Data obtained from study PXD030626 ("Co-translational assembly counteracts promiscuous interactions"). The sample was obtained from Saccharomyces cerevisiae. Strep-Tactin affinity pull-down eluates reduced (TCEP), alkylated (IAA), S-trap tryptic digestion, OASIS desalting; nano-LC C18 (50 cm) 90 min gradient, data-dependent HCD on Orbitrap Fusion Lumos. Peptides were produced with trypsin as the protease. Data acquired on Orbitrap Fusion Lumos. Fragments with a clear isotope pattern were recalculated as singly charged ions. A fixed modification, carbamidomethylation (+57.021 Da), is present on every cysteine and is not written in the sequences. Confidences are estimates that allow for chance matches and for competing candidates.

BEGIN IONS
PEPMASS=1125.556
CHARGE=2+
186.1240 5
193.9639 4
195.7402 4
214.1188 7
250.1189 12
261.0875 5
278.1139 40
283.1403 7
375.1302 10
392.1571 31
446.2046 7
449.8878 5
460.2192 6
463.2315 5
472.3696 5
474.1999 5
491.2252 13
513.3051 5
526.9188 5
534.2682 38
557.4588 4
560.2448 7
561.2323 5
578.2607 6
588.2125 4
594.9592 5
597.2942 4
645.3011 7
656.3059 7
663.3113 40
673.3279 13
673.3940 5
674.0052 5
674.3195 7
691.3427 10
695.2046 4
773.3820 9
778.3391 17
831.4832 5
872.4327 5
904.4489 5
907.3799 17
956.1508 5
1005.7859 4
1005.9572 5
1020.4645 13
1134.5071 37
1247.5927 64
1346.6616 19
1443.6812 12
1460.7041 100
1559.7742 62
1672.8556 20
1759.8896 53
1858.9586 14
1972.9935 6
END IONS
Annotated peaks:
534.2682,y4
663.3113,y5
778.3391,y6
907.3799,y7
1020.4645,y8
1134.5071,y9
1247.5927,y10
1346.6616,y11
1460.7041,y12
1559.7742,y13
1672.8556,y14
1759.8896,y15
1858.9586,y16
1972.9935,y17
278.1139,b2
392.1571,b3
491.2252,b4
578.2607,b5
691.3427,b6
904.4489,b8
645.3011,y5-H2O
1443.6812,y12-NH3
261.0875,b2-NH3
375.1302,b3-NH3
474.1999,b4-NH3
560.2448,b5-H2O
561.2323,b5-NH3
673.3279,b6-H2O
674.3195,b6-NH3
773.3820,b7-NH3
250.1189,a2
463.2315,a4
186.1240,internal NV-CO
214.1188,internal NV
Top candidate: NYNVSLVNVLNLEDEPFDR
P(correct): 0.99
Chemical formula: C99H152N26O34
Explained intensity: 87%
Backbone bonds with an ion: 14 of 18
From protein: Lon protease homolog, mitochondrial (PIM1, P36775)
Position in protein: 372-390
Organism: Saccharomyces cerevisiae
Neutral mass: 2249.097 Da